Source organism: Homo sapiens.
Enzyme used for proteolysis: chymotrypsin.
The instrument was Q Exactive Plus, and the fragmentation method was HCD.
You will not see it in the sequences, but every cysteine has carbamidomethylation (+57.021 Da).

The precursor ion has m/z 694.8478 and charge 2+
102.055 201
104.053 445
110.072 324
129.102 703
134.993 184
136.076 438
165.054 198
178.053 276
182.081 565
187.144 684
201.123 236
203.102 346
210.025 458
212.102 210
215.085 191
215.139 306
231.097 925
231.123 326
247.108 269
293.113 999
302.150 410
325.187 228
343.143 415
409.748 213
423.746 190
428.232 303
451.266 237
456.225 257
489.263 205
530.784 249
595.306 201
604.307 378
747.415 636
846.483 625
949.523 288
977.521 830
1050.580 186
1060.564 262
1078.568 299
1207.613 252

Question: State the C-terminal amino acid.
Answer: The residue is tyrosine (Y).

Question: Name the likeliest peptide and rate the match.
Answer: SRKFVEVMTEY, 99%

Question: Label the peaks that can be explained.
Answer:
293.113 → y2-H2O
231.097 → int. TE
977.521 → b8
747.415 → b6
846.483 → b7
182.081 → y1
104.053 → imm. M
136.076 → imm. Y
604.307 → b10 2+
203.102 → int. TE-CO
1078.568 → b9
949.523 → a8
1060.564 → b9-H2O
1207.613 → b10
530.784 → b9-H2O 2+
489.263 → b8 2+
102.055 → imm. E
595.306 → b10-H2O 2+
423.746 → b7 2+
1050.580 → a9

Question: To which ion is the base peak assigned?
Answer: The peak at m/z 293.113 is y2-H2O: the last 2 residues (EY), charge 1+ after loss of water.

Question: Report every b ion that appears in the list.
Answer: b6, b7, b8, b9 and b10.

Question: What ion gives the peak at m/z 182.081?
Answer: For m/z 182.081, the assignment is y1: the last residue (Y), charge 1+.